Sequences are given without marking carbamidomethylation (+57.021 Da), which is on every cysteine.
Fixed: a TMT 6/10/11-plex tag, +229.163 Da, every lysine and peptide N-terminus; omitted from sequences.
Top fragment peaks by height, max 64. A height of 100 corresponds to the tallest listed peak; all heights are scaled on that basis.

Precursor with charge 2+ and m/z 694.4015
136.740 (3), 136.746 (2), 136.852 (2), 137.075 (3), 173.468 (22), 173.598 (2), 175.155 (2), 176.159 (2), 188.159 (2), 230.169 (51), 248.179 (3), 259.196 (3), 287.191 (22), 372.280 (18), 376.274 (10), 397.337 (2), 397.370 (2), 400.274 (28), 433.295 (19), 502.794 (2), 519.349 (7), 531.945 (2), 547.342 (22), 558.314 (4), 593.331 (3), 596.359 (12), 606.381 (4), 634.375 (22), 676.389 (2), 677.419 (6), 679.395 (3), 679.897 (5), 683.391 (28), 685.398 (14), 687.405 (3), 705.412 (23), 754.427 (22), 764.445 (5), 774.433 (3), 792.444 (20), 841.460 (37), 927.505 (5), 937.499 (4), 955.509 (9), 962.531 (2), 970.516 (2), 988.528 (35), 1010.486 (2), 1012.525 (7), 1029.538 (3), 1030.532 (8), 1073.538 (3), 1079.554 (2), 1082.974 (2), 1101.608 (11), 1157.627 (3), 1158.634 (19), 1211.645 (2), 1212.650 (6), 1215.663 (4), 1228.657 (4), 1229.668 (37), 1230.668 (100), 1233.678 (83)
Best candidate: GLFSASYGK [secure]
Modified residues: only the fixed ones; Elemental formula: C59[13C]8H104N12[15N]2O17; Theoretical neutral mass: 1386.7913 Da; Mass error: -2.1 ppm; Intensity explained: 56%; Protein: Lactose permease-like protein (CTHT_0055680, G0SC27); Location: 412-420; Species: Chaetomium thermophilum
Peak annotations: 376.27 (y1 +K), 433.30 (y2 +G), 596.36 (y3 +Y), 683.39 (y4 +S), 754.43 (y5 +A), 841.46 (y6 +S), 988.53 (y7 +F), 1101.61 (y8 +L), 287.19 (b1 +G), 400.27 (b2 +L), 547.34 (b3 +F), 634.38 (b4 +S), 705.41 (b5 +A), 792.44 (b6 +S), 955.51 (b7 +Y), 1012.53 (b8 +G), 970.52 (y7-H2O), 687.41 (b5-H2O), 774.43 (b6-H2O), 937.50 (b7-H2O), 259.20 (a1), 372.28 (a2), 519.35 (a3), 606.38 (a4), 677.42 (a5), 764.45 (a6), 927.51 (a7), 685.40 (prec-H2O++), 230.17 (cleaved tag)

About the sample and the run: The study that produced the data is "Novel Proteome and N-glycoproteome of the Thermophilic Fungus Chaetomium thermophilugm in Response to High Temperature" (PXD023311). Derived from Thermochaetoides thermophila. Sample conditions: strain: CGMCC 3.17990; material: mycelium; medium: CCM medium; time: 3 days growth; temperature: 30, 50 and 55 °C mixed in one TMT set; fraction: 10. The protein sample was treated with trypsin for digestion. Which instrument and fragmentation? Q Exactive Plus and HCD.